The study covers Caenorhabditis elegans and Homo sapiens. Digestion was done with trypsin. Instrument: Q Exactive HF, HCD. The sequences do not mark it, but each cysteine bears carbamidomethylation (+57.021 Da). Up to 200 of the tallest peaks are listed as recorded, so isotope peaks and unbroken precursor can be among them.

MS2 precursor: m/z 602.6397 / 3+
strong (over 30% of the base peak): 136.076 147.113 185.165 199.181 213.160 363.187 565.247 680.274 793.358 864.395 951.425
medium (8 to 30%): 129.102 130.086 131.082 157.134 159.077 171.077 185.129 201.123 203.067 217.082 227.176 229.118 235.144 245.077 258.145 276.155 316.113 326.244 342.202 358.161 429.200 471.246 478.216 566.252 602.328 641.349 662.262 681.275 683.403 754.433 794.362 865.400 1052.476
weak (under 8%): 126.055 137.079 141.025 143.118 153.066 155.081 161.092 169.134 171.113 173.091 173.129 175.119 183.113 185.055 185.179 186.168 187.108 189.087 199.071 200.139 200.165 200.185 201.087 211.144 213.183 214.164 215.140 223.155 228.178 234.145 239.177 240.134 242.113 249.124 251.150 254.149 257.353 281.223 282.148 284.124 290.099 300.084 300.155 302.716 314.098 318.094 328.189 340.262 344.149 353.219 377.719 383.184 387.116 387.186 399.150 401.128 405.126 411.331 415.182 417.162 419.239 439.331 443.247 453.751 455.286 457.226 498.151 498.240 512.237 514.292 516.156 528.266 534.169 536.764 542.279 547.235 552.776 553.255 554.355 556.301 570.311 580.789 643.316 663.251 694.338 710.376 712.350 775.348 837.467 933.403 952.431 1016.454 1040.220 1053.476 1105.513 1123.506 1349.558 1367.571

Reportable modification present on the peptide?
No.

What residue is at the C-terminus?
Residue: lysine (K).

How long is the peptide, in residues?
Length: 17 residues.

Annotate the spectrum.
mz,ion
147.113,y1+
276.155,y2+
363.187,y3+
478.216,y4+
565.247,y5+
680.274,y6+
793.358,y7+
864.395,y8+
951.425,y9+
1052.476,y10+
1123.506,y11+
1367.571,y13+
213.160,b2+
326.244,b3+
439.331,b4+
554.355,b5+
683.403,b6+
754.433,b7+
129.102,y1-H2O+
130.086,y1-NH3+
258.145,y2-H2O+
173.091,y3-H2O++
547.235,y5-H2O+
662.262,y6-H2O+
663.251,y6-NH3+
775.348,y7-H2O+
553.255,y11-H2O++
837.467,b8-H2O+
185.165,a2+
411.331,a4+
131.082,SA-CO internal
157.134,AL-CO internal
159.077,SA internal
161.092,TS-CO internal
171.077,TS-H2O internal
185.055,DS-H2O internal
185.129,AL internal
189.087,TS internal
199.071,SE-H2O internal
199.181,LL-CO internal
201.087,EA internal
201.123,LD-CO internal
203.067,DS internal
217.082,SE internal
227.176,LL internal
229.118,LD internal
245.077,DE internal
290.099,SDS internal
300.084,DSD-H2O internal
300.155,ALD internal
316.113,DEA internal
318.094,DSD internal
340.262,LLL internal
342.202,LLD internal
358.161,LDE internal
387.186,SALD internal
405.126,DSDS internal
417.162,DEAT internal
429.200,LDEA internal
455.286,LLLD internal
471.246,LLDE internal
186.168,a2+ isotope
200.185,LL-CO internal isotope
214.164,b2+ isotope
228.178,LL internal isotope
566.252,y5+ isotope
681.275,y6+ isotope
794.362,y7+ isotope
865.400,y8+ isotope
952.431,y9+ isotope
1053.476,y10+ isotope

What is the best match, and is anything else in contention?
VLLLDEATSALDSDSEK
Conf.: firm, 99%
Alternatives: none

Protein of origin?
p-GlycoProtein related (pgp-6, Q22656, Caenorhabditis elegans), residues 1176 to 1192 (other genes whose proteins hold it: 1).

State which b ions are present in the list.
b2, b3, b4, b5, b6 and b7.

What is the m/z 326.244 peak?
The ion b3+ gives the peak at m/z 326.244; it corresponds to the first 3 residues (VLL), charge 1+.

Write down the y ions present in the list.
y1, y2, y3, y4, y5, y6, y7, y8, y9, y10, y11 and y13.